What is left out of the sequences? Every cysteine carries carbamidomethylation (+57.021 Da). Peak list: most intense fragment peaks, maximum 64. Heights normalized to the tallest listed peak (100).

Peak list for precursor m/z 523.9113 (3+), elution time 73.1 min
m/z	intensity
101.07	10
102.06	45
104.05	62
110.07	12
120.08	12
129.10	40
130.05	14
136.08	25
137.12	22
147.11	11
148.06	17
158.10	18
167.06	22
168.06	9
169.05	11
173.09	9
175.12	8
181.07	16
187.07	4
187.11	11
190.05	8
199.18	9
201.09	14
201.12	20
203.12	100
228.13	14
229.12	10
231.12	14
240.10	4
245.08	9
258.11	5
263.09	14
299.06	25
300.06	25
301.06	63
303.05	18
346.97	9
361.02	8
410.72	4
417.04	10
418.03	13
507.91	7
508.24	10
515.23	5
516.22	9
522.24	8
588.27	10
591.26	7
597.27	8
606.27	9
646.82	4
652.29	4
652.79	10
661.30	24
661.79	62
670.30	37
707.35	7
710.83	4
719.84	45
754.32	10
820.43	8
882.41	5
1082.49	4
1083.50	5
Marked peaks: y1 = 148.06 | y2 = 263.09 | y5 = 591.26 | y6 = 754.32 | y7 = 882.41 | y9 = 1082.49 | y10^2 = 606.27 | y11^2 = 670.30 | y12^2 = 719.84 | b2 = 231.12 | y1-18 = 130.05 | y2-18 = 245.08 | y10-18^2 = 597.27 | y11-18^2 = 661.30 | y11-17^2 = 661.79 | y12-18^2 = 710.83 | a2 = 203.12 | internal EA-28 = 173.09 | internal EA = 201.09 | internal VQ = 228.13 | internal QE-18 = 240.10 | internal QE = 258.11 | Imm-Q = 101.07 | Imm-E = 102.06 | Imm-M = 104.05 | Imm-Y = 136.08 | y9 M+1 = 1083.50
Likeliest peptide: MVQEAEKYKAEDE, 99%
Chemical formula: C66H104N16O26S
Calculated mass: 1568.7028 Da
Precursor error: +5.9 ppm
Cleavages seen: 9 of 12
Observed mass: 1568.712 Da

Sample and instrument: Taxon: Homo sapiens. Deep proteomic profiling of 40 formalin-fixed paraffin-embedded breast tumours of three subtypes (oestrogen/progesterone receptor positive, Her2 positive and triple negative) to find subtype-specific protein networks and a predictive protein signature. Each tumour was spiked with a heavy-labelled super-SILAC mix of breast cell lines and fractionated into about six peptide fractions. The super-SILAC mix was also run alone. Sample details: material: breast tumour tissue (FFPE) spiked with super-SILAC mix. Fragmentation by HCD.